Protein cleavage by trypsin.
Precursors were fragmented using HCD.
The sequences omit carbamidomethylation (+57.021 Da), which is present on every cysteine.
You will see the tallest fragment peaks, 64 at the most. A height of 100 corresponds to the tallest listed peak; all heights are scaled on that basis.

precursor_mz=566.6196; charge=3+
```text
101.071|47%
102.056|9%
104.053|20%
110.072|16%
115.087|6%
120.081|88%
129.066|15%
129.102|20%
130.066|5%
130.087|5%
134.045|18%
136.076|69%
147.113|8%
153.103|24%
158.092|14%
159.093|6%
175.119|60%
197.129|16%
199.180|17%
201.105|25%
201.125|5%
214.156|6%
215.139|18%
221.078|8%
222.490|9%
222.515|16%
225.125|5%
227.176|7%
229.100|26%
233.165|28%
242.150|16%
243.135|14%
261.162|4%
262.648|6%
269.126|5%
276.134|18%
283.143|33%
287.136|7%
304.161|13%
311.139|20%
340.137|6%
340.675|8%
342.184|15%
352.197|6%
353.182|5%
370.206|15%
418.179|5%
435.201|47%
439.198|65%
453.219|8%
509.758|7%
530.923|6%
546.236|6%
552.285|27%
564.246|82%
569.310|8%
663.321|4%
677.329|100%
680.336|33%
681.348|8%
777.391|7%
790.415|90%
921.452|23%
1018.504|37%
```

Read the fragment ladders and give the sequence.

Precursor (3+) at m/z 566.6196: neutral mass 1696.837 Da.

Beginning at water plus a proton (19.018), read the y ions from the C-terminus:
y1 175.119: +156.101 = R
y2 304.161: +129.042 = E
y3 435.201: +131.040 = M
y4 564.246: +129.045 = E
y5 677.329: +113.083 = L/I
y6 790.415: +113.086 = L/I
y7 921.452: +131.037 = M
y8 1018.504: +97.052 = P
Beyond the last y ion, up to the whole peptide (MH+): 679.34 = a gap, left open

b ladder from the N-terminus, baseline proton = 1.007:
b2 311.139: +310.132 = perhaps F + Y (order unknown)
b3 439.198: +128.059 = Q
b4 552.285: +113.087 = L/I
b5 680.336: +128.051 = Q
b6 777.391: +97.055 = P

The steps fix {310.132}QLQPMLLEMER, where a mass stands for residues that they leave open. I and L are not distinguished.

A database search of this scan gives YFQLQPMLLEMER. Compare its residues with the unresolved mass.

The gap of 310.132 is YF, calculated 310.132.
The whole peptide comes to 1696.832 Da, against 1696.837 measured.

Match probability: 99%
Fragment matches: 101.07 immonium Q, 102.06 immonium E, 104.05 immonium M, 120.08 immonium F, 136.08 immonium Y, 158.09 y1-NH3, 175.12 y1, 199.18 int LL-CO, 201.11 int PM-CO, 214.16 int QL-CO, 215.14 int LE-CO, 225.13 int LE-H2O, 227.18 int LL, 229.10 int PM, 242.15 int QL, 243.14 int LE, 276.13 int FQ, 283.14 a2, 287.14 y2-NH3, 304.16 y2, 311.14 b2, 342.18 int PML, 370.21 int QLQ, 418.18 y3-NH3, 435.20 y3, 439.20 b3, 509.76 y8 2+, 546.24 y4-H2O, 552.29 b4, 564.25 y4, 663.32 b5-NH3, 677.33 y5, 680.34 b5, 777.39 b6, 790.42 y6, 921.45 y7, 1018.50 y8